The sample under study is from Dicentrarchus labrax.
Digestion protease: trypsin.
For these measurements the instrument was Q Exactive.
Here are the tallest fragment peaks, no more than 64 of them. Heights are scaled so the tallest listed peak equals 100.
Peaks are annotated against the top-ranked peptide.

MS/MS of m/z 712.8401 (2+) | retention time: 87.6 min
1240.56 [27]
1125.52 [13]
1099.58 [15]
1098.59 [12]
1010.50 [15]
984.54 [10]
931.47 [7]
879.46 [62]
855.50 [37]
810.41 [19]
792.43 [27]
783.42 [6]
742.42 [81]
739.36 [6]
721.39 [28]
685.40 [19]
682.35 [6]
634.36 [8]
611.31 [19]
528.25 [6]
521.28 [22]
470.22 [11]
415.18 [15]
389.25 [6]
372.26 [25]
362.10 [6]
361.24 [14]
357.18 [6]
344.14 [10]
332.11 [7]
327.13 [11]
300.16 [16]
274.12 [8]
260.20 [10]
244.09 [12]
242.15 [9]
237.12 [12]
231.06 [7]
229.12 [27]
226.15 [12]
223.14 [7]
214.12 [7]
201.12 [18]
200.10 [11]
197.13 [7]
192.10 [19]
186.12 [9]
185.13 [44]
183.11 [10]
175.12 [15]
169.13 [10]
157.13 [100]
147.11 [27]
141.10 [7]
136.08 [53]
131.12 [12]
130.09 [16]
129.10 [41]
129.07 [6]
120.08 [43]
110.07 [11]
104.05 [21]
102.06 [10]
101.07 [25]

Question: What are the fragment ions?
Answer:
- y1, 147.11
- y2, 260.20
- y3, 361.24
- y4, 521.28
- y5, 634.36
- y6, 721.39
- y7, 792.43
- y8, 879.46
- y9, 1010.50
- y10, 1125.52
- y11, 1240.56
- b2, 185.13
- b3, 300.16
- b4, 415.18
- y1-H2O, 129.10
- y1-NH3, 130.09
- a2, 157.13
- LDD internal, 344.14
- DDM internal, 362.10
- Imm-M, 104.05

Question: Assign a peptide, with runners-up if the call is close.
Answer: ALDDMSASLC(+57.02)TLK
Reliability: 99%
Could also be: none found
Another precursor seems to contribute: IDVNEIGPQALTR (2+), giving y1 175.12, b2 229.12, y3 389.25, y6 685.40, y7 742.42, y8 855.50, y9 984.54, y10 1098.59